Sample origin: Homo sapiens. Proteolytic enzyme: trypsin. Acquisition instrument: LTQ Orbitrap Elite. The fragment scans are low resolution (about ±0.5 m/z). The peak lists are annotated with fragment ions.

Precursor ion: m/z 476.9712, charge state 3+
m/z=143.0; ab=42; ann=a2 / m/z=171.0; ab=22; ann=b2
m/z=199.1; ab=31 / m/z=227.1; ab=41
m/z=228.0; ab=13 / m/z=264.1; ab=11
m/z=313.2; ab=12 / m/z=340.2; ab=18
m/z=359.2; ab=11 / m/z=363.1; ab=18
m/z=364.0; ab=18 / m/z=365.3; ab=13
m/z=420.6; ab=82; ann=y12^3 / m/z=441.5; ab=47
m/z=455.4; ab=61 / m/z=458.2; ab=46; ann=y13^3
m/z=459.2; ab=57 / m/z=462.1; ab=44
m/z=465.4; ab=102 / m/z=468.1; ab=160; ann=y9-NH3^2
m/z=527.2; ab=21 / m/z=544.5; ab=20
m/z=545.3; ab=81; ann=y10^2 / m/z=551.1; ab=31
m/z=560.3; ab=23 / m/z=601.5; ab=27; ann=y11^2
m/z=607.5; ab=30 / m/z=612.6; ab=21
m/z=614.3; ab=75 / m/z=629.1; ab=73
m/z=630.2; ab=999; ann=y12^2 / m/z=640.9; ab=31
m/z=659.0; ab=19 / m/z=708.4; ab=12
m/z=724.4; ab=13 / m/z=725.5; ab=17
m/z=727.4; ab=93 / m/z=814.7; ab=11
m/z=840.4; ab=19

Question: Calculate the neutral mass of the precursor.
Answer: 1427.892 Da; that is (m/z − 1.00728) times 3.

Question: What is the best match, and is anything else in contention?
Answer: GIGIHHGGLLPILK[Label:2H(4)], 99%

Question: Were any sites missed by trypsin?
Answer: No, none.